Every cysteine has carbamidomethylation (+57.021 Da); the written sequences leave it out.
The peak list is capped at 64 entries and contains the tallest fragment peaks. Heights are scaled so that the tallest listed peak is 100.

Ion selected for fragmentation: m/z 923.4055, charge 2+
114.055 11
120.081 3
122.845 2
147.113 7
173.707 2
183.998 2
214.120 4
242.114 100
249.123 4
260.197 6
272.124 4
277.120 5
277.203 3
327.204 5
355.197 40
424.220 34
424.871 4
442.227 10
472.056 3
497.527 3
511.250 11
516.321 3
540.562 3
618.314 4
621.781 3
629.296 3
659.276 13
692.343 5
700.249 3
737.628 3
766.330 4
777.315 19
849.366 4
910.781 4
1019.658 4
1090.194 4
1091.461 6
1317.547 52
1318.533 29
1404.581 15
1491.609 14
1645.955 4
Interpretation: [Acetyl]-AQLSSPEDQDDQDDIK, 99%
Modifications: acetylation on the N-terminus; Formula: C74H116N20O35; Mass error: +2.8 ppm; Share of listed intensity explained: 73%; Protein: Telomerase-binding protein EST1A (SMG6, Q86US8); Protein positions: 996-1011; Protein's organism: Homo sapiens; Measured neutral mass: 1844.796 Da; Residues the ladder does not order: P6-E7, D8-D11, Q12-D14
Peak identities:
b1 114.055
y1 147.113
a2 214.120
b2 242.114
y2 260.197
internal-SSP 272.124
a3 327.204
b3 355.197
b4-H2O 424.220
b4 442.227
b5-H2O 511.250
y5 618.314
y11²⁺ 659.276
y9 1091.461
y11 1317.547
y12 1404.581
y13 1491.609

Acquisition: The material is from Homo sapiens. Digestion protease: trypsin. Dissociation method: HCD.